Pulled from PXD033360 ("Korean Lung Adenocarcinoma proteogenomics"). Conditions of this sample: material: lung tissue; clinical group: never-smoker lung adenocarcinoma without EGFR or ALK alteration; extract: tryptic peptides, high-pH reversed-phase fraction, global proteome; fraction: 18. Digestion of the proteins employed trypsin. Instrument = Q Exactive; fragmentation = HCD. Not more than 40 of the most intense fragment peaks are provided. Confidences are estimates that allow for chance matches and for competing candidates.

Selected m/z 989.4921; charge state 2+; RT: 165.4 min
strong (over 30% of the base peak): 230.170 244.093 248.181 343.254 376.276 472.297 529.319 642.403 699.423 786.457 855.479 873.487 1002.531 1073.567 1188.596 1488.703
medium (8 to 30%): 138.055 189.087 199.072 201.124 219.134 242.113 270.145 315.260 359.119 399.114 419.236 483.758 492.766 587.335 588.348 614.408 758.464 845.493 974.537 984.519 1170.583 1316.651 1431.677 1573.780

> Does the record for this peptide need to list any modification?
Yes, the peptide is modified: a TMT 6/10/11-plex tag on the N-terminus.

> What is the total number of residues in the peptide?
It contains 18 residues.

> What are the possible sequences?
* [TMT6plex]-LEGLGSSEADQDGLASTV | 0.99

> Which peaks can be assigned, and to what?
189.087: internal ST, 201.124: y_2-H2O, 219.134: y_2, 230.170: whole tag, 244.093: internal DQ, 315.260: a_1, 343.254: b_1, 359.119: internal DQD, 472.297: b_2, 529.319: b_3, 614.408: a_4, 642.403: b_4, 699.423: b_5, 758.464: a_6, 786.457: b_6, 845.493: a_7, 855.479: b_7-H2O, 873.487: b_7, 974.537: a_8, 984.519: b_8-H2O, 1002.531: b_8, 1073.567: b_9, 1170.583: b_10-H2O, 1188.596: b_10, 1316.651: b_11, 1431.677: b_12, 1488.703: b_13

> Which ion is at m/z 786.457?
m/z 786.457 is assigned as b_6, that is, the first 6 residues (LEGLGS), charge 1+.

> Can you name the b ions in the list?
b1, b2, b3, b4, b5, b6, b7, b8, b9, b10, b11, b12 and b13.